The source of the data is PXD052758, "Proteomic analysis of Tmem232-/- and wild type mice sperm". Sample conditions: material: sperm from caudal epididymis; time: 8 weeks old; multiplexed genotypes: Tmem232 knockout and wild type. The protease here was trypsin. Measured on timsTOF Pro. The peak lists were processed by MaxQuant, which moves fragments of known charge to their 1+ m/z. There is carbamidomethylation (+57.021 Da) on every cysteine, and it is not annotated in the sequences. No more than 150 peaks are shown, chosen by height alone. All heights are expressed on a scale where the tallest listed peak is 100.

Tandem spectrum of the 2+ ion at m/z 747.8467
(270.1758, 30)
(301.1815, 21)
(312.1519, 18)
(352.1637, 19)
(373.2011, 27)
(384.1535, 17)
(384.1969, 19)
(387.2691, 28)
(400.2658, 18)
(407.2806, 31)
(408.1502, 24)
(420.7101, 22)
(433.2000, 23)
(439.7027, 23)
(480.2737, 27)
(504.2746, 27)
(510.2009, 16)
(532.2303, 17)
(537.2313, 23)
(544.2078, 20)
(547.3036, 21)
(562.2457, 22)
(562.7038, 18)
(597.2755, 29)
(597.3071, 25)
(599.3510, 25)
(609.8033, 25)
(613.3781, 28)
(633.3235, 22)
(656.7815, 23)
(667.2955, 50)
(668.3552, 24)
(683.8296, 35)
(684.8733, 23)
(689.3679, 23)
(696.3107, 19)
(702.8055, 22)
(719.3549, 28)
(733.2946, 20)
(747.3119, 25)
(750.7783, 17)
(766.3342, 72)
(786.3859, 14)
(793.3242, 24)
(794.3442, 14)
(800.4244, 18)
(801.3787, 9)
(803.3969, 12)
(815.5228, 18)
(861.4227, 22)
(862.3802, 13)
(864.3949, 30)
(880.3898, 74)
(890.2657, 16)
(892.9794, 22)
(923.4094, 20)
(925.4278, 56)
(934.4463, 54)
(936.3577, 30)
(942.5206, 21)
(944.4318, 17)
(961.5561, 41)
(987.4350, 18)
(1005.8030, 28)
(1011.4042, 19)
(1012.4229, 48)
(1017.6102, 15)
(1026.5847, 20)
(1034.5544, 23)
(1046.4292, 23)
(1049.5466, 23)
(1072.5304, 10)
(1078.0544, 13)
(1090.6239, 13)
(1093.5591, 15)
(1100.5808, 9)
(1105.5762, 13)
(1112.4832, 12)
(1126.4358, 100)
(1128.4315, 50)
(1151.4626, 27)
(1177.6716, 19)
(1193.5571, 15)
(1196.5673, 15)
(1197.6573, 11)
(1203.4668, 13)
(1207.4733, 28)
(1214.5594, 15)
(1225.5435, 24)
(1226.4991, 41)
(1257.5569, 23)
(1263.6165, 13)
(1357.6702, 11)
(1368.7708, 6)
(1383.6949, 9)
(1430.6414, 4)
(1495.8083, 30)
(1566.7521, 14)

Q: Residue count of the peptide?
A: It contains 13 residues.

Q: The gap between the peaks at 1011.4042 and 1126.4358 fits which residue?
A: The difference is 115.0316, which corresponds to aspartate (D), residue mass 115.0269.

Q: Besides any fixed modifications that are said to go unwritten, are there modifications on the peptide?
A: No, nothing to report.

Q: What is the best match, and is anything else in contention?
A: GLVVDMNGFEEER
Certainty: very high

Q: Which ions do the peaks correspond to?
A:
270.1758	b3
433.2000	y3
562.2457	y4
597.3071	b6-H2O
766.3342	y6
786.3859	b8
862.3802	y7-H2O
880.3898	y7
1011.4042	y8
1126.4358	y9

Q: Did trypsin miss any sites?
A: None present.

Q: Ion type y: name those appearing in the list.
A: y3, y4, y6, y7, y8 and y9.

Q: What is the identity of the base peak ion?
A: It is y9 at m/z 1126.4358: the last 9 residues (DMNGFEEER), charge 1+.